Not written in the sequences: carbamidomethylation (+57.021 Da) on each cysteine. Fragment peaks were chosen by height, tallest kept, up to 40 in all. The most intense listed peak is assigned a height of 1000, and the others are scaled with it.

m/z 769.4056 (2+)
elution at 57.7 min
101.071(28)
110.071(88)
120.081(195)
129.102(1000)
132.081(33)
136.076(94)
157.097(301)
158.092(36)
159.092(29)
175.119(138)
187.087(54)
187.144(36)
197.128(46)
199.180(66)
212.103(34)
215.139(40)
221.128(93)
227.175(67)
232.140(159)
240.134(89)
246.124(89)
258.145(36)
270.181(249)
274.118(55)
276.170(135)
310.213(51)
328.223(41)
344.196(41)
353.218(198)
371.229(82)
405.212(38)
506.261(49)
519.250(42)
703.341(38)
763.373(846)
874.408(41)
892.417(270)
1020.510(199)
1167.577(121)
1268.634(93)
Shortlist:
1. [Carbamyl]-ILTFKEPFGTEGR: very high, 99%
Mods: carbamylation on the N-terminus; Calculated monoisotopic mass: 1536.7936 Da; Matched intensity: 83%; Protein: Glucose-6-phosphate 1-dehydrogenase (G6PD, P11413); Protein's organism: Homo sapiens
Fragment assignments:
imm(F)	120.081
a(1)	129.102
b(1)	157.097
y(1)-NH3	158.092
y(1)	175.119
internal LT-CO	187.144
internal LT-H2O	197.128
internal LT	215.139
y(2)	232.140
internal KE-H2O	240.134
internal KE	258.145
b(2)	270.181
internal FK	276.170
b(3)-H2O	353.218
b(3)	371.229
internal FKE	405.212
internal TFKE	506.261
y(5)	519.250
y(7)	763.373
y(8)-H2O	874.408
y(8)	892.417
y(9)	1020.510
y(10)	1167.577
y(11)	1268.634

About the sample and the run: Source species: Homo sapiens. Which fragmentation method? HCD.